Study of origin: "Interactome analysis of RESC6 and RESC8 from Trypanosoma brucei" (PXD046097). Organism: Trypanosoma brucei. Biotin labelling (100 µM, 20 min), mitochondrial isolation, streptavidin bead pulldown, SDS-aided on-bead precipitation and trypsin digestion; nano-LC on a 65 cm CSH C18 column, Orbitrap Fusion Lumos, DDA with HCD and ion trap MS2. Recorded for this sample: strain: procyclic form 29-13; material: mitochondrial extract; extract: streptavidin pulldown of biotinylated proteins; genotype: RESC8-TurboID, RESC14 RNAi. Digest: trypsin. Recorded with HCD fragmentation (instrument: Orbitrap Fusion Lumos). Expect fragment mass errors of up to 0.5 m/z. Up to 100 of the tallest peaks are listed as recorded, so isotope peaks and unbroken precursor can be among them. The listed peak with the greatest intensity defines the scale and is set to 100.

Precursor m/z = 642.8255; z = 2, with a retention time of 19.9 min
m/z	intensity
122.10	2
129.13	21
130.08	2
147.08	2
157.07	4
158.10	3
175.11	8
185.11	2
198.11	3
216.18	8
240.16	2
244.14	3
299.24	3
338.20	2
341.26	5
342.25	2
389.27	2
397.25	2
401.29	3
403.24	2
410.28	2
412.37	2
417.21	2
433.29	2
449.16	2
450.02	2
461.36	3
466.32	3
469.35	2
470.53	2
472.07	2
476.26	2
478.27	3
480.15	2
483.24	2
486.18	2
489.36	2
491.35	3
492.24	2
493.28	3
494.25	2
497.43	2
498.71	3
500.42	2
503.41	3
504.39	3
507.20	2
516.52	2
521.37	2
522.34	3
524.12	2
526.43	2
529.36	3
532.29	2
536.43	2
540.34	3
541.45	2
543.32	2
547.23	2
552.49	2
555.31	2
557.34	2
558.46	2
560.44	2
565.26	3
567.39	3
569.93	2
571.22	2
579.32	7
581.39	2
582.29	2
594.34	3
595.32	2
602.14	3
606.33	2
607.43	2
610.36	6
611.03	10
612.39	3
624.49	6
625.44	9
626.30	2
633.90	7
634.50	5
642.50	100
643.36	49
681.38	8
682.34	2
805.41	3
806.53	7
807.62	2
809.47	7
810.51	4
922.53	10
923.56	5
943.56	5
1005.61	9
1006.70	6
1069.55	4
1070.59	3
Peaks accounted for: 175.11 [y1 +R], 338.20 [y2 +Y], 466.32 [y3 +Q], 594.34 [y4 +Q], 681.38 [y5 +S], 341.26 [y5++], 809.47 [y6 +Q], 922.53 [y7 +L], 1069.55 [y8 +M[Oxidation]], 216.18 [b2 +SK], 476.26 [b4 +M[Oxidation]L], 198.11 [b2-H2O], 633.90 [precursor-H2O++], 682.34 [y5 13C], 810.51 [y6 13C], 923.56 [y7 13C], 1070.59 [y8 13C]
Leading candidate: SKM[Oxidation]LQSQQYR - firm, 99%
PTMs: oxidation on M3; Theoretical neutral mass: 1283.6292 Da; Mass error: +5.6 ppm; Explained intensity: 17%; Backbone bonds with an ion: 8 of 9; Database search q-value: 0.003; From protein: 69 kDa paraflagellar rod protein (PFRA, P22225); Location: 582-591; Protein's organism: Trypanosoma brucei; Measured neutral mass: 1283.636 Da